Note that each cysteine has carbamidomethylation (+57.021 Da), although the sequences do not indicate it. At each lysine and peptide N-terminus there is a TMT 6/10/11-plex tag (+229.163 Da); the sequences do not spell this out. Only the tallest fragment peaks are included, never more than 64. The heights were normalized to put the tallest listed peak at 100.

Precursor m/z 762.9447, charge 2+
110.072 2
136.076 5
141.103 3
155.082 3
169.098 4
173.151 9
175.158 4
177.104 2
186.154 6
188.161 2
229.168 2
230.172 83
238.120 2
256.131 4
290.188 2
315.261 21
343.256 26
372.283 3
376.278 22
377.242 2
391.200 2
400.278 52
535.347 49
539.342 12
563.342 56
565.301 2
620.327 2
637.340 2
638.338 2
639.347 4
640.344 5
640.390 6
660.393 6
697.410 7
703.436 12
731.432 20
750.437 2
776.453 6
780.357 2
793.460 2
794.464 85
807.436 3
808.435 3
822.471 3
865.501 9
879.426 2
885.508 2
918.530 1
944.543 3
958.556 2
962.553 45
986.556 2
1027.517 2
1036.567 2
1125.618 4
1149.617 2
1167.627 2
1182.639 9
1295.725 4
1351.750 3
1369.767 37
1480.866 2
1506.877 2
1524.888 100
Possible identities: {"LGYPAPGTYK": "secure"}
Mods: only the fixed ones
Chemical formula: C67[13C]8H115N13[15N]2O18
Calculated mass: 1523.8754 Da
Mass error: -0.3 ppm
Cleavages seen: 9 of 9
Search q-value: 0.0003
Specificity: one end was not made by the enzyme
Order not shown by the fragments: none
Matched peaks: 136.08 immonium Y | 141.10 internal-PA-CO | 155.08 internal-PG | 169.10 internal-PA | 230.17 tag ion | 238.12 internal-PGT-H2O | 256.13 internal-PGT | 315.26 a1 | 343.26 b1 | 372.28 a2 | 376.28 y1 | 400.28 b2 | 535.35 a3 | 539.34 y2 | 563.34 b3 | 640.39 y3 | 660.39 b4 | 697.41 y4 | 703.44 a5 | 731.43 b5 | 776.45 y5-H2O | 794.46 y5 | 865.50 y6 | 885.51 b7 | 944.54 y7-H2O | 958.56 a8 | 962.55 y7 | 986.56 b8 | 1125.62 y8 | 1149.62 b9 | 1182.64 y9 | 1524.89 prec

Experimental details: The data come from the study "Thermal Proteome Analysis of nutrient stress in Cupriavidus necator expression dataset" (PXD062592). The origin of the sample is Cupriavidus necator H16. Sample details: strain: H16; material: cells. The digest was prepared with trypsin. Acquisition was done on Q Exactive. Fragments with a clear isotope pattern were recalculated as singly charged ions.